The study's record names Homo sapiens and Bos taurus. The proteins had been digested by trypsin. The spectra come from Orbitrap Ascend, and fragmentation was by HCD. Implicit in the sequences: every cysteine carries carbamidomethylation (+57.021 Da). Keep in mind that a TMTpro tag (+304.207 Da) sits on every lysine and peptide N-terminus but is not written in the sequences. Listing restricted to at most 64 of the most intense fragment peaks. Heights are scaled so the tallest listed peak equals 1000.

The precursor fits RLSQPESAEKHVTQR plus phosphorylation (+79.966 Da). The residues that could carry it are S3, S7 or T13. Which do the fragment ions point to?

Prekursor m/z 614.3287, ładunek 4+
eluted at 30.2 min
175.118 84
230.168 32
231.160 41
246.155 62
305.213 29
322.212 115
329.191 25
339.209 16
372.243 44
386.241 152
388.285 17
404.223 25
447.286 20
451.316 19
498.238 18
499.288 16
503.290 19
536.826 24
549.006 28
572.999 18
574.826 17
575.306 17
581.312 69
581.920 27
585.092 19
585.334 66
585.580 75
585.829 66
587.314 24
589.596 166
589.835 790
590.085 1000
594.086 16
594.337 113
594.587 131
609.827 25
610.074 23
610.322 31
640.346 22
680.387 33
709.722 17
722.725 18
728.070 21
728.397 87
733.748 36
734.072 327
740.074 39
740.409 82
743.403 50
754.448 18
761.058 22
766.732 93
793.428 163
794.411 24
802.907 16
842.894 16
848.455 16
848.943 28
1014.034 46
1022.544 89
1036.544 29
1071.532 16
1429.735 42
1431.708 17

The site that agrees with y9²⁺ at 680.387 and y11²⁺ at 793.428 is S3 and not S7. For y3 at 404.223, y9²⁺ at 680.387 and y11²⁺ at 793.428, S3 gives a match and placement on T13 gives none. It is on S3, making the peptide RLS[+79.9663]QPESAEKHVTQR.

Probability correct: 99%
Peak annotations: 175.118 = y1, 404.223 = y3, 503.290 = y4, 640.346 = y5, 536.826 = y6²⁺, 680.387 = y9²⁺, 793.428 = y11²⁺, 231.160 = b1²⁺, 848.455 = y12-H2O²⁺, 848.943 = y12-NH3²⁺, 322.212 = b3-H3PO4²⁺, 386.241 = b4-H3PO4²⁺, 499.288 = b6-H3PO4²⁺, 589.835 = precursor-H3PO4⁴⁺, 609.827 = precursor-H2O⁴⁺, 610.074 = precursor-NH3⁴⁺, 305.213 = whole tag, 590.085 = precursor-H3PO4⁴⁺ M+1, 610.322 = precursor-NH3⁴⁺ M+1